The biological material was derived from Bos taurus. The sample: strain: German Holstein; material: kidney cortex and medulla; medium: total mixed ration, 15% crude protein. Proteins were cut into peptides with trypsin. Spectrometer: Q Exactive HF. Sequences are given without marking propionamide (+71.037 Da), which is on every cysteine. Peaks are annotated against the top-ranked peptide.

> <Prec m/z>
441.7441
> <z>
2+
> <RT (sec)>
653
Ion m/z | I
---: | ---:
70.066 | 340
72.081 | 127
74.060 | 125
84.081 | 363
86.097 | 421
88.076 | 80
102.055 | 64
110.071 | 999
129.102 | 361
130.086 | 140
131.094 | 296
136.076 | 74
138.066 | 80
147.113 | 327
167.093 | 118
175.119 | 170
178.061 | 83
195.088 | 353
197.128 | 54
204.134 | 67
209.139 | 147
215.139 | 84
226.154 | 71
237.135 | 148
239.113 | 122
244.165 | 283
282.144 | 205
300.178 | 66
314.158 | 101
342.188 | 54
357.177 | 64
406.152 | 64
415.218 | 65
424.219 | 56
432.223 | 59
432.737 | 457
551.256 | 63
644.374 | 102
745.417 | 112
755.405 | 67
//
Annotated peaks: {"175.119": "y1", "644.374": "y5", "745.417": "y6", "239.113": "b2", "432.737": "prec-H2O++", "357.177": "internal EQV", "72.081": "imm V", "74.060": "imm T", "86.097": "imm L/I", "102.055": "imm E", "110.071": "imm H"}
Plausible peptides:
- HTEQVLR [good]
PTMs: none; Elemental formula: C37H63N13O12; Monoisotopic mass: 881.4719 Da; Error: +2.0 ppm; Matched intensity: 39%; Neutral mass: 881.474 Da; Stretches of unproven order: E3-L6